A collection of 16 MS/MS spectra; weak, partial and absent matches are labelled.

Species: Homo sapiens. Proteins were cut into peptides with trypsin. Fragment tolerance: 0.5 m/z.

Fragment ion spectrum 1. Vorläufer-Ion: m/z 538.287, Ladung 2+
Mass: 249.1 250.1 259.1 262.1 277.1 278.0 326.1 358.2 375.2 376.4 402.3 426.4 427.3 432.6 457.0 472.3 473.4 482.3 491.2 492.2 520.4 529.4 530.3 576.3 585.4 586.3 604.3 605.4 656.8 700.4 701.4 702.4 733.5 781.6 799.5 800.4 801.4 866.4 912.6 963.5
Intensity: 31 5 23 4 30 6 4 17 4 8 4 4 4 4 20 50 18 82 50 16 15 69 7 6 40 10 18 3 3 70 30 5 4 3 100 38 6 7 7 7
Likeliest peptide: unidentified
Measured neutral mass: 1074.559 Da

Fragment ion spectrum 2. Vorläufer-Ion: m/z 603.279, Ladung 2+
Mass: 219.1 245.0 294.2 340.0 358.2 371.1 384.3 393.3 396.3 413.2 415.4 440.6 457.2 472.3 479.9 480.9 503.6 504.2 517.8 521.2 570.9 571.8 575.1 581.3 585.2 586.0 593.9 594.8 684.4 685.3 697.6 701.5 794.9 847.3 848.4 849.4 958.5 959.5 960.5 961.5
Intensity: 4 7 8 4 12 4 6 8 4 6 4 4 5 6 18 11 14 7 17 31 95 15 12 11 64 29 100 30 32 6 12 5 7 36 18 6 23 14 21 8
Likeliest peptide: M[Oxidation]PIYYQMSR isolated at M+1
Confidence in the match: 85%
Could also be: MP[Oxidation]IYYQMSR isolated at M+1 (10%)
Modifications: oxidation on M1
Molecular formula: C53H81N13O15S2
Share of listed intensity explained: 38%
Bond coverage: 5 of 8
Organism: Homo sapiens
Measured neutral mass: 1204.543 Da (M+1 peak)
Assignments, assuming the first: 593.9 = parent-H2O²⁺, 847.3 = y6, 684.4 = y5, 521.2 = y4, 960.5 = y7, 848.4 = y6 M+1, 358.2 = b3, 393.3 = y3, 961.5 = y7 M+1, 685.3 = y5 M+1, 415.4 = y6-H2O²⁺

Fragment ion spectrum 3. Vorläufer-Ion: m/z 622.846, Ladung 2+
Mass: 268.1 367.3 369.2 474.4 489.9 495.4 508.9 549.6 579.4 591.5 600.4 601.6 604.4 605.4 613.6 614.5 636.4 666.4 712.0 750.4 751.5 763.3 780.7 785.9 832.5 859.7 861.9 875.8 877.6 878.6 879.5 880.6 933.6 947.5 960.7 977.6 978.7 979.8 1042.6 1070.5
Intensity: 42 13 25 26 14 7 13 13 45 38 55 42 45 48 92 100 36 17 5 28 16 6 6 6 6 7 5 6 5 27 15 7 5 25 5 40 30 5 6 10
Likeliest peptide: [Delta:H(2)C(2)]-LQVQNGPIGHR
Confidence in the match: 85%
Modifications: an acetaldehyde adduct on the N-terminus
Share of listed intensity explained: 49%
Bond coverage: 9 of 10
Organism: Homo sapiens
Measured neutral mass: 1243.677 Da
Assignments: 613.6 = parent-H2O²⁺, 579.4 = y5, 268.1 = b2, 977.6 = y9, 636.4 = y6, 978.7 = y9 M+1, 750.4 = y7, 878.6 = y8, 369.2 = y3, 666.4 = b6, 751.5 = y7 M+1, 879.5 = y8 M+1, 367.3 = b3, 1070.5 = b10, 495.4 = b4, 1042.6 = a10, 763.3 = b7, 960.7 = y9-NH3, 933.6 = b9

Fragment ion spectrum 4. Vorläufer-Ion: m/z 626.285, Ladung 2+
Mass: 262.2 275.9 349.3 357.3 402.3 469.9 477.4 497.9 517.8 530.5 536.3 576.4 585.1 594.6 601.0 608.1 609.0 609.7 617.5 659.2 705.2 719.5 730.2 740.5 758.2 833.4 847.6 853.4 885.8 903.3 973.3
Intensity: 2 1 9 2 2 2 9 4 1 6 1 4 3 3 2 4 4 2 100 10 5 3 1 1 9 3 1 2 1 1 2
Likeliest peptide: QE[Methyl]M[Oxidation]QEVQSSR
Confidence in the match: 45%
Could also be: QEM[Oxidation]QE[Methyl]VQSSR (45%)
Organism: Homo sapiens
Measured neutral mass: 1250.555 Da
Assignments, assuming the first: 617.5 = parent-H2O²⁺, 659.2 = b5-NH3, 477.4 = y4, 758.2 = b6-NH3, 349.3 = y3, 530.5 = b4-NH3, 576.4 = y5, 833.4 = y7, 262.2 = y2

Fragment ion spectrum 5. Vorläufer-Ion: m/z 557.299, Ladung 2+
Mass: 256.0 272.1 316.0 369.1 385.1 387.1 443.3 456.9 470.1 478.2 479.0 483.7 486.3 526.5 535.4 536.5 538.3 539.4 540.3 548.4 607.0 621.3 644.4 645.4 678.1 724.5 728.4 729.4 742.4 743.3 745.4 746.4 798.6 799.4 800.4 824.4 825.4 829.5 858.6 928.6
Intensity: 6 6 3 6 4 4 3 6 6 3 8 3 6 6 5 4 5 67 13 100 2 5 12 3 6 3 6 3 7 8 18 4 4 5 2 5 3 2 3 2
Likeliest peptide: [Delta:H(2)C(2)]-DNLTSATLPR
Confidence in the match: 80%
Measured neutral mass: 1112.583 Da
Assignments: 548.4 = parent-H2O²⁺, 745.4 = y7, 644.4 = y6, 728.4 = y7-NH3, 272.1 = y2, 486.3 = y4, 256.0 = b2, 470.1 = b4, 369.1 = b3, 824.4 = b8-H2O, 385.1 = y3, 746.4 = y7 M+1, 858.6 = y8, 645.4 = y6 M+1

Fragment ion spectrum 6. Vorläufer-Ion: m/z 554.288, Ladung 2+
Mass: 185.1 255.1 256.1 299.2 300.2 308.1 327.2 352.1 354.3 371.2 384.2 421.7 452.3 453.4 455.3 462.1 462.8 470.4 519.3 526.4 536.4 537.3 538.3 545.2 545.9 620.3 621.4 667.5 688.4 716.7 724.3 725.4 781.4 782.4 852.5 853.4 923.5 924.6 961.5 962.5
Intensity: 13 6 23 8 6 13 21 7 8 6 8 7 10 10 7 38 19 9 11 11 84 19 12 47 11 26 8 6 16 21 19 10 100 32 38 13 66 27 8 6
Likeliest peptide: ALAAGGYDVE[Methyl]K
Confidence in the match: 80%
Could also be: ALAAGGYD[Methyl]VEK (5%)
Organism: Homo sapiens
Measured neutral mass: 1106.561 Da
Assignments, assuming the first: 781.4 = y7, 923.5 = y9, 545.2 = parent-H2O²⁺, 462.1 = y9²⁺, 852.5 = y8, 782.4 = y7 M+1, 924.6 = y9 M+1, 256.1 = b3, 327.2 = b4, 724.3 = y6, 853.4 = y8 M+1, 185.1 = b2, 725.4 = y6 M+1, 384.2 = b5, 299.2 = a4, 961.5 = b10, 667.5 = y5, 371.2 = y3-H2O

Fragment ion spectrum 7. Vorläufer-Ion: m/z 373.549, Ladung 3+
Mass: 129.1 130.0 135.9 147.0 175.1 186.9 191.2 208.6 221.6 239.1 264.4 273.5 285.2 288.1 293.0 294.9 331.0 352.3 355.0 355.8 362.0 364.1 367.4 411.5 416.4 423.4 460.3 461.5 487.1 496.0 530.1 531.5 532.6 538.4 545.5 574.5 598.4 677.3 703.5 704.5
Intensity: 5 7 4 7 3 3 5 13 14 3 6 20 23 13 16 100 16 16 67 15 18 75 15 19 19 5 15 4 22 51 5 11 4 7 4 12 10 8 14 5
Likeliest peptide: [Delta:H(2)C(2)]-VREYELRK
Confidence in the match: 85%
Modifications: an acetaldehyde adduct on the N-terminus
Share of listed intensity explained: 31%
Bond coverage: 4 of 7
Organism: Homo sapiens
Measured neutral mass: 1117.625 Da
Assignments: 355.0 = y5²⁺, 487.1 = b7²⁺, 273.5 = y4²⁺, 411.5 = b3, 416.4 = y3, 352.3 = b5²⁺, 703.5 = b5, 288.1 = b4²⁺, 574.5 = b4, 704.5 = b5 M+1, 545.5 = y4

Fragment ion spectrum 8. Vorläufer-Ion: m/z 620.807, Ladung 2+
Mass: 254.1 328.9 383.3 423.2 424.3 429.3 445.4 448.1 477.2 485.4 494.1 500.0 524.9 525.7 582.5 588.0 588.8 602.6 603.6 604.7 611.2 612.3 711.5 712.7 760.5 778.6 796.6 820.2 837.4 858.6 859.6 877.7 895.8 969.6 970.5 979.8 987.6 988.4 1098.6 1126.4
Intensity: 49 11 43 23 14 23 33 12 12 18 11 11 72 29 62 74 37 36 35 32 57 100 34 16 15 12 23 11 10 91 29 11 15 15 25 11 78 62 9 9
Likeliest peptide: [Delta:H(2)C(2)]-VQEFEHVNGR
Confidence in the match: 65%
Measured neutral mass: 1239.599 Da
Assignments: 858.6 = y7, 987.6 = y8, 582.5 = y5, 254.1 = b2, 383.3 = b3, 711.5 = y6, 445.4 = y4, 859.6 = y7 M+1, 970.5 = y8-NH3, 796.6 = b6, 485.4 = y8-H2O²⁺, 712.7 = y6 M+1, 969.6 = y8-H2O, 778.6 = b6-H2O, 877.7 = b7-H2O, 1098.6 = y9-NH3

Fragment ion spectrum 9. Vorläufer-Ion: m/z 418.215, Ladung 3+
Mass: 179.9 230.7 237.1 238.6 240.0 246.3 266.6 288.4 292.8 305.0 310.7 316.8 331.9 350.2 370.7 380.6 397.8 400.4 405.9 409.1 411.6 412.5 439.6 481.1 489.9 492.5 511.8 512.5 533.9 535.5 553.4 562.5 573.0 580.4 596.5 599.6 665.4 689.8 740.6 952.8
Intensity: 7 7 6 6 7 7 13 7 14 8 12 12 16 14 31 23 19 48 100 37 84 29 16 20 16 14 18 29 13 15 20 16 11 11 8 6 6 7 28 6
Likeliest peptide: unknown
Measured neutral mass: 1251.623 Da

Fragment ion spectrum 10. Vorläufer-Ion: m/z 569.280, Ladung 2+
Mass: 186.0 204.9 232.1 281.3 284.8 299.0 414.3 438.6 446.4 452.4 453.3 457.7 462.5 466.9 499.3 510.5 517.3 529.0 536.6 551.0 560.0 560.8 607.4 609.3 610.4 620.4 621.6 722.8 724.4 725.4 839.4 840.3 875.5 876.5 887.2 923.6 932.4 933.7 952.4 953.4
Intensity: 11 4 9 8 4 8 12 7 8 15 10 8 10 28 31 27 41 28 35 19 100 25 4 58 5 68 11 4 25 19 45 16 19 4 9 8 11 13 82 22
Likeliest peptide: GKLDDYQE[Methyl]R
Confidence in the match: 85%
Modifications: methylation on E8
Molecular formula: C48H76N14O18
Share of listed intensity explained: 49%
Bond coverage: 5 of 8
Organism: Homo sapiens
Measured neutral mass: 1136.545 Da
Assignments: 560.0 = parent-H2O²⁺, 952.4 = y7, 609.3 = y4, 839.4 = y6, 529.0 = b5, 724.4 = y5, 953.4 = y7 M+1, 840.3 = y6 M+1, 414.3 = b4, 186.0 = b2, 299.0 = b3, 446.4 = y3, 281.3 = b3-H2O, 610.4 = y4 M+1

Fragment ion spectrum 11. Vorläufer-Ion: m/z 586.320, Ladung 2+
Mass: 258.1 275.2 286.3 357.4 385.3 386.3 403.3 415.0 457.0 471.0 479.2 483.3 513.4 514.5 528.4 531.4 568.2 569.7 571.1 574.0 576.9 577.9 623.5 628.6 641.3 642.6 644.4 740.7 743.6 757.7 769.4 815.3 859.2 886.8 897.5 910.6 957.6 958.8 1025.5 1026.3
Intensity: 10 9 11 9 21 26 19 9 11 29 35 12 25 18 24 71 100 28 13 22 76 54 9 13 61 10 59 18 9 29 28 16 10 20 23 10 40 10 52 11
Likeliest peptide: AE[Methyl]AELLQQQK
Confidence in the match: 90%
Modifications: methylation on E2
Molecular formula: C50H86N14O18
Share of listed intensity explained: 63%
Bond coverage: 8 of 9
Organism: Homo sapiens
Measured neutral mass: 1170.625 Da
Assignments: 576.9 = parent-H2O²⁺, 531.4 = y4, 641.3 = b6, 644.4 = y5, 1025.5 = b9, 957.6 = y8, 479.2 = y8²⁺, 757.7 = y6, 769.4 = b7, 386.3 = y3-NH3, 513.4 = y4-H2O, 528.4 = b5, 897.5 = b8, 385.3 = y3-H2O, 886.8 = y7, 403.3 = y3, 286.3 = b3, 258.1 = a3 or y2-NH3, 958.8 = y8 M+1, 275.2 = y2, 623.5 = b6-H2O, 415.0 = b4

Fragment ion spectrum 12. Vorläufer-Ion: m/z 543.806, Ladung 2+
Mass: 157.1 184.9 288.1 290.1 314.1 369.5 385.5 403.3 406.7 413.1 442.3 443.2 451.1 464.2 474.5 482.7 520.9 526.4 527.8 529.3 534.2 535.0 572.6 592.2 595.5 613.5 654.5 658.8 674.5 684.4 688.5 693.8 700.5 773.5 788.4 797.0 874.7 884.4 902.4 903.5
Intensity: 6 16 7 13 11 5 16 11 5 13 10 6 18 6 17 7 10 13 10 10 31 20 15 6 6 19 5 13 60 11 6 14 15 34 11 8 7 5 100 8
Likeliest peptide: LAEVEAALE[Methyl]K
Confidence in the match: 90%
Modifications: methylation on E9
Molecular formula: C48H83N11O17
Share of listed intensity explained: 55%
Bond coverage: 6 of 9
Organism: Homo sapiens
Measured neutral mass: 1085.597 Da
Assignments: 902.4 = y8, 674.5 = y6, 773.5 = y7, 613.5 = b6, 474.5 = y4, 385.5 = a4 or y3-H2O, 290.1 = y2, 413.1 = b4, 314.1 = b3, 684.4 = b7, 403.3 = y3, 903.5 = y8 M+1, 595.5 = b6-H2O, 157.1 = a2, 884.4 = y8-H2O

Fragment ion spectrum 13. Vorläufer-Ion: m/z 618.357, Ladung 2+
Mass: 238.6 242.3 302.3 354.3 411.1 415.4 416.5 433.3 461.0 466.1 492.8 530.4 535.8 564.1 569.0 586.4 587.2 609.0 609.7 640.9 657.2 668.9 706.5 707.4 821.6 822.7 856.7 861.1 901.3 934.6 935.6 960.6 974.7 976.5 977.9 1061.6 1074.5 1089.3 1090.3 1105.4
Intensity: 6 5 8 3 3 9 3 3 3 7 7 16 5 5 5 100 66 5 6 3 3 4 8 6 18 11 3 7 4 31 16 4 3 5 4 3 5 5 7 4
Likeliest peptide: [Delta:H(2)C(2)]-M[Oxidation]KLDYILGLK
Confidence in the match: 85%
Modifications: an acetaldehyde adduct on the N-terminus and oxidation on M1
Share of listed intensity explained: 31%
Bond coverage: 4 of 9
Organism: Homo sapiens
Measured neutral mass: 1234.699 Da
Assignments: 934.6 = y8, 821.6 = y7, 935.6 = y8 M+1, 530.4 = b4, 822.7 = y7 M+1, 415.4 = b3, 302.3 = b2, 706.5 = y6, 976.5 = b8, 242.3 = y2-H2O, 416.5 = b3 M+1

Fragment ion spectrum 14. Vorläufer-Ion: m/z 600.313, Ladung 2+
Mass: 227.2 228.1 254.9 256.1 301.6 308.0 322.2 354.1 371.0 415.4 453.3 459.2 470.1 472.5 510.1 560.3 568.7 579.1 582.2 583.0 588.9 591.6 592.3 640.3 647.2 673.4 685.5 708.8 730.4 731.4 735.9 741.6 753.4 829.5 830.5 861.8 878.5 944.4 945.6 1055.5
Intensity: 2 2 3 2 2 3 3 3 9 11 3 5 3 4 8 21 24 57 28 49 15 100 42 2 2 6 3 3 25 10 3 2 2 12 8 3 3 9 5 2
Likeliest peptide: [Delta:H(2)C(2)]-QTDVGITHFR
Confidence in the match: 75%
Measured neutral mass: 1198.611 Da
Assignments: 591.6 = parent-H2O²⁺, 730.4 = y6, 560.3 = y4, 829.5 = y7, 415.4 = y7²⁺, 731.4 = y6 M+1, 944.4 = y8, 371.0 = b3, 673.4 = y5, 459.2 = y3, 945.6 = y8 M+1, 322.2 = y2, 354.1 = b3-NH3, 453.3 = b4-NH3, 470.1 = b4, 878.5 = b8, 640.3 = b6, 256.1 = b2, 228.1 = a2

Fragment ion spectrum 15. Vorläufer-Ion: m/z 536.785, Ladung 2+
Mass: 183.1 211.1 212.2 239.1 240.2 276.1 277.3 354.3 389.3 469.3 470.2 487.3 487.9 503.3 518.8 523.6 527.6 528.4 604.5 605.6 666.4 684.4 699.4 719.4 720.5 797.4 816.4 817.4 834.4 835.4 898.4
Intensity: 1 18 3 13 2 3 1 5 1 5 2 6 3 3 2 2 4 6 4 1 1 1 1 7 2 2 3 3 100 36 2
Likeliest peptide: [Delta:H(2)C(2)]-VIDDTNITR
Confidence in the match: 55%
Measured neutral mass: 1071.555 Da
Assignments: 834.4 = y7, 835.4 = y7 M+1, 211.1 = a2, 239.1 = b2, 719.4 = y6, 354.3 = b3, 469.3 = b4, 604.5 = y5, 816.4 = y7-H2O, 503.3 = y4, 276.1 = y2, 797.4 = b7, 720.5 = y6 M+1, 898.4 = b8, 470.2 = b4 M+1, 684.4 = b6, 389.3 = y3, 605.6 = y5 M+1, 666.4 = b6-H2O

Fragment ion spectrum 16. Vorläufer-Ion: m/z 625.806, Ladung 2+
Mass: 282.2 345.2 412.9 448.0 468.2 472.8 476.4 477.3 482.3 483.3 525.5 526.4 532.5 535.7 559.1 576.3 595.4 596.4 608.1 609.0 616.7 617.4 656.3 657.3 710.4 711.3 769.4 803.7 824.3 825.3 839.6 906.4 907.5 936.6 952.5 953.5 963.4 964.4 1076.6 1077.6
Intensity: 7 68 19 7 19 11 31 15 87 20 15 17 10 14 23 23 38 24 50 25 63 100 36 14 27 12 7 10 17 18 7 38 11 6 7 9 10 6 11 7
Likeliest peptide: [Delta:H(2)C(2)]-TNVALMC[Carbamidomethyl]M[Oxidation]LR
Confidence in the match: 80%
Measured neutral mass: 1249.597 Da
Assignments: 616.7 = parent-H2O²⁺, 595.4 = y4, 656.3 = b6, 525.5 = b5, 657.3 = b6 M+1, 1076.6 = b9, 963.4 = b8, 839.6 = y6, 1077.6 = b9 M+1, 964.4 = b8 M+1